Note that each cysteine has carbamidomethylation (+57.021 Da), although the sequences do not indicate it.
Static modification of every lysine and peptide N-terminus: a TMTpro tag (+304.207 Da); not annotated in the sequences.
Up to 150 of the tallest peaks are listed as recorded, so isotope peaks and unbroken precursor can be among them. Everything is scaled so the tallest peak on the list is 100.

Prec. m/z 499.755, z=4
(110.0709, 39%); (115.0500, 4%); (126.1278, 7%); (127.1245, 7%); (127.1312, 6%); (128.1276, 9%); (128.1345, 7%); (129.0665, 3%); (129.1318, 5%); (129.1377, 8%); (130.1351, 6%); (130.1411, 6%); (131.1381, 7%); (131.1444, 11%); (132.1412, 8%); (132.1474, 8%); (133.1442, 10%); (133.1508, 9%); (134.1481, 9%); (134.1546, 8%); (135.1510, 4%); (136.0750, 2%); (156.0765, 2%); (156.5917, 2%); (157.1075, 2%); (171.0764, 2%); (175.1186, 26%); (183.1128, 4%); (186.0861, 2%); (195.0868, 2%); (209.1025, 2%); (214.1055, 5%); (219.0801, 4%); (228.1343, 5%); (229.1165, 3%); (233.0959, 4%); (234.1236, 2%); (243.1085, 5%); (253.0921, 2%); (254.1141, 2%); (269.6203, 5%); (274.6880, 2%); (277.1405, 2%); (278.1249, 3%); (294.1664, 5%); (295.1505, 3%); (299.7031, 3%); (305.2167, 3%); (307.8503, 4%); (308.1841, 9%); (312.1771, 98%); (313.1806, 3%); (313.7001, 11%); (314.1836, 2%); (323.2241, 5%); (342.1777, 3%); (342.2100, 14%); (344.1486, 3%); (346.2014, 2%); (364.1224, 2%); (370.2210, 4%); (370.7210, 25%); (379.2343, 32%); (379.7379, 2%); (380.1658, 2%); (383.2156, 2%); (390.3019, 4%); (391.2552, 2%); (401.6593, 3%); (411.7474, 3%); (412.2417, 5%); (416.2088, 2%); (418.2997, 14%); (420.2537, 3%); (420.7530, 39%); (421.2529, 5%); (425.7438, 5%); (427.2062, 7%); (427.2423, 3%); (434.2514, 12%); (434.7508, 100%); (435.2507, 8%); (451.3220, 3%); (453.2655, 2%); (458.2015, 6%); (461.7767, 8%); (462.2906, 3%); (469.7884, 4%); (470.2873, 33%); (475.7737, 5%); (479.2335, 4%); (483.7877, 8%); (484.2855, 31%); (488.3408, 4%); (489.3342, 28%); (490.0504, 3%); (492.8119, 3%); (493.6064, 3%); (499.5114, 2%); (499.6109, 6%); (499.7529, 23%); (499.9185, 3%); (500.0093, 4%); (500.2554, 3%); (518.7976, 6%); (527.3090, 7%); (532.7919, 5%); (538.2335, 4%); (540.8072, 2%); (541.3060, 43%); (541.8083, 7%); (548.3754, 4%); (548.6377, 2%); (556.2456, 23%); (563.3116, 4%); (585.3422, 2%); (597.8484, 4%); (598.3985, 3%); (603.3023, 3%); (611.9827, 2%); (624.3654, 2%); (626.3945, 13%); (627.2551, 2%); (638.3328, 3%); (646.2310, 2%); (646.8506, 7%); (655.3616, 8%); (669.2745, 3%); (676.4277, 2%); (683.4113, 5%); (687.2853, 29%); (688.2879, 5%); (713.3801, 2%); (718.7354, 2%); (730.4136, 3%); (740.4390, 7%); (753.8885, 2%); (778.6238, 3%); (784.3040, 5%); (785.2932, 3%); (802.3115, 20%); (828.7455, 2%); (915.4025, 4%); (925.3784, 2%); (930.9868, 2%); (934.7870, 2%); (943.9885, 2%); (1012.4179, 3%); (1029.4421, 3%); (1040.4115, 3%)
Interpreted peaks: 175.1186 y1 +R | 312.1771 y2 +H | 156.5917 y2++ | 427.2062 y3 +D | 214.1055 y3++ | 556.2456 y4 +E | 186.0861 y4+++ | 687.2853 y5 +M | 344.1486 y5++ | 802.3115 y6 +D | 401.6593 y6++ | 915.4025 y7 +L | 458.2015 y7++ | 1029.4421 y8 +N | 418.2997 b1 +L | 489.3342 b2 +A | 626.3945 b3 +H | 313.7001 b3++ | 683.4113 b4 +G | 342.2100 b4++ | 740.4390 b5 +G | 370.7210 b5++ | 434.7508 b6++ +Q | 484.2855 b7++ +V | 541.3060 b8++ +N | 597.8484 b9++ +L | 655.3616 b10++ +D | 157.1075 y1-H2O | 294.1664 y2-H2O | 295.1505 y2-NH3 | 538.2335 y4-H2O | 269.6203 y4-H2O++ | 669.2745 y5-H2O | 784.3040 y6-H2O | 785.2932 y6-NH3 | 1012.4179 y8-NH3 | 425.7438 b6-H2O++ | 475.7737 b7-NH3++ | 532.7919 b8-NH3++ | 646.8506 b10-NH3++ | 390.3019 a1 | 598.3985 a3 | 499.7529 precursor++++ | 115.0500 int. GG | 195.0868 int. HG | 209.1025 int. AH | 228.1343 int. QV | 229.1165 int. LD | 243.1085 int. GGQ | 253.0921 int. DH | 342.1777 int. QVN | 380.1658 int. HGGQ | 110.0709 immonium H | 126.1278 tag reporter | 127.1245 tag reporter | 127.1312 tag reporter | 128.1276 tag reporter | 128.1345 tag reporter | 129.1318 tag reporter | 129.1377 tag reporter | 130.1351 tag reporter | 130.1411 tag reporter | 131.1381 tag reporter | 131.1444 tag reporter | 132.1412 tag reporter | 132.1474 tag reporter | 133.1442 tag reporter | 133.1508 tag reporter | 134.1481 tag reporter | 134.1546 tag reporter | 135.1510 tag reporter | 313.1806 y2 iso1 | 435.2507 b6++ iso1 | 541.8083 b8++ iso1 | 688.2879 y5 iso1
Interpretation: LAHGGQVNLDMEDHR
Confidence: 99%
Other possibilities: none in contention
Chemical formula: C77[13C]7H135N25[15N]2O27S
Calculated monoisotopic mass: 1994.9917 Da
Bond coverage: 14 of 14
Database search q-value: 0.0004
From protein: NSFL1 cofactor p47 (NSFL1C, Q9UNZ2)
Position in protein: 225-239
Measured neutral mass: 1994.991 Da
Residues whose order the peaks leave open: none

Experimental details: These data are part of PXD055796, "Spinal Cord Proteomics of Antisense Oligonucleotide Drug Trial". The sample originates from Homo sapiens. Cleaved with trypsin. Note that the data were acquired on Orbitrap Astral with HCD fragmentation.